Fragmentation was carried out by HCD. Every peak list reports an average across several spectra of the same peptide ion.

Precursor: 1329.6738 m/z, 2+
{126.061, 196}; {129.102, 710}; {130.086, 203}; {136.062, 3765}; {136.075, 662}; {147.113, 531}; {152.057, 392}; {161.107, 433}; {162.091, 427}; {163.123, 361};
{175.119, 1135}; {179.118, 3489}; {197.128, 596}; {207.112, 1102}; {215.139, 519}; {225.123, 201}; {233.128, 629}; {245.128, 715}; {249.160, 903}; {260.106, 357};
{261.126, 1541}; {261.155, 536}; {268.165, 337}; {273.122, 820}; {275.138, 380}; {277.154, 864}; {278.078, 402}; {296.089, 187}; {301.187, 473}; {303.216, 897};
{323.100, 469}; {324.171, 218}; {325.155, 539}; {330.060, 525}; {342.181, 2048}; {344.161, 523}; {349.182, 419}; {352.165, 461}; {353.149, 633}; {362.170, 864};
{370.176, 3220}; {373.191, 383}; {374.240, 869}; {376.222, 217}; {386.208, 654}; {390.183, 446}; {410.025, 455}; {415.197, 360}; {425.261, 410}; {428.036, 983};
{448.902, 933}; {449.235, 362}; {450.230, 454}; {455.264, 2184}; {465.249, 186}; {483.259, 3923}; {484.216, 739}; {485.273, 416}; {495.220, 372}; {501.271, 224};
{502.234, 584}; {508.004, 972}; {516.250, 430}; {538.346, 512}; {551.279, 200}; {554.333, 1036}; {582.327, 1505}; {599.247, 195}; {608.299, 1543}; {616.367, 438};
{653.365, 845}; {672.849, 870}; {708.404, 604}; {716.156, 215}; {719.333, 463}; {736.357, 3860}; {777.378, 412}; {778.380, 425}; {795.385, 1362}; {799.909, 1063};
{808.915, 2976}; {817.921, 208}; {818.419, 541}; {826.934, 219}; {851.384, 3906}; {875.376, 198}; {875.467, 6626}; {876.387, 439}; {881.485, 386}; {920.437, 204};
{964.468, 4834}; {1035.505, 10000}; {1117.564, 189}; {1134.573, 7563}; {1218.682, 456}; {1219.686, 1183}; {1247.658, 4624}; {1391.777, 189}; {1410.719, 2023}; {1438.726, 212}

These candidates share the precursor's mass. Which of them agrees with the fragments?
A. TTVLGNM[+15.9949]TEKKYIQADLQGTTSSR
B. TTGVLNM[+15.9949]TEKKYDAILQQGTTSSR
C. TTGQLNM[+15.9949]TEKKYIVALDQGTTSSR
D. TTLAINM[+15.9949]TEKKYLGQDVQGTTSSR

Answer: C
Matched b and y ions by option: 8 for A, 6 for B, 13 for C and 8 for D.

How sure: 0.99
Explained peaks: 136.08 [immonium Y] | 175.12 [y1] | 249.16 [int(YI-CO)] | 277.15 [int(YI)] | 349.18 [y3] | 370.18 [b4-H2O] | 376.22 [int(YIV)] | 450.23 [y4] | 483.26 [b5-H2O] | 501.27 [b5] | 551.28 [y5] | 608.30 [y6] | 719.33 [y7-NH3] | 736.36 [y7] | 851.38 [y8] | 964.47 [y9] | 1035.51 [y10] | 1134.57 [y11] | 1247.66 [y12] | 1410.72 [y13]